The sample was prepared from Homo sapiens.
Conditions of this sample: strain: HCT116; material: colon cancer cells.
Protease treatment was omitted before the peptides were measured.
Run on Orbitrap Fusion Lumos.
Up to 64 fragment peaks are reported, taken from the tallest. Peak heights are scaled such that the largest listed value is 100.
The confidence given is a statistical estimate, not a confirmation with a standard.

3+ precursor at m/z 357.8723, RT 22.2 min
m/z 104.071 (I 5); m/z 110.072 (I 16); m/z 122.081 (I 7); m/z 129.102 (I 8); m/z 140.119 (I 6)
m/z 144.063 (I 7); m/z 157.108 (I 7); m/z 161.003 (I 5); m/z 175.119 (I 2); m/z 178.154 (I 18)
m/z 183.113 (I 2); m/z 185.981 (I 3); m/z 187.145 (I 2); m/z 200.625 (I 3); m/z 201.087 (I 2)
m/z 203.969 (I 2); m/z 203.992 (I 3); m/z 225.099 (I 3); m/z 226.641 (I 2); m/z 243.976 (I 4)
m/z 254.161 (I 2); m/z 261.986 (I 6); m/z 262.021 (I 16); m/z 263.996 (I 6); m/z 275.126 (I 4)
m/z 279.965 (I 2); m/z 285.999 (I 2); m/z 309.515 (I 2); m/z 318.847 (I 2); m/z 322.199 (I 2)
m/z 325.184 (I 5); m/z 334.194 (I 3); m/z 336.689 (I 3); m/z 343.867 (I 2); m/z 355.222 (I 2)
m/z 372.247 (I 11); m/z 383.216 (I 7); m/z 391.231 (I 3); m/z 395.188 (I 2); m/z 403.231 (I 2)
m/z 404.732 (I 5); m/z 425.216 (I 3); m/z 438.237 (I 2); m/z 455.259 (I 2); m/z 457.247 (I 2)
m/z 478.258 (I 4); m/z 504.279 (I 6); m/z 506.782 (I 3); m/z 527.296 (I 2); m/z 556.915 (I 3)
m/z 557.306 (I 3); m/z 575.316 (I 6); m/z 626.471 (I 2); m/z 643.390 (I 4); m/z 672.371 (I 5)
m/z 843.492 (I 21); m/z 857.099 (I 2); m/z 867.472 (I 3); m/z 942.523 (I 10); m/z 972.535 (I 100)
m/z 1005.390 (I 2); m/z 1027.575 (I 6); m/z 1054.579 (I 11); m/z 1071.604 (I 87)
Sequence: RRSPATREV (90%)
Modified residues: none | Theoretical neutral mass: 1070.5945 Da | Precursor error: +0.5 ppm | Source protein: Solute carrier family 41 member 1 (SLC41A1, Q8IVJ1) | Protein's organism: Homo sapiens | Residues whose order the peaks leave open: R7-V9
Assignments:
403.231	y3
504.279	y4
575.316	y5
672.371	y6
336.689	y6++
157.108	b2++
200.625	b3++
557.306	y5-H2O
383.216	b3-NH3
404.732	b7-NH3++
372.247	a3
1071.604	prec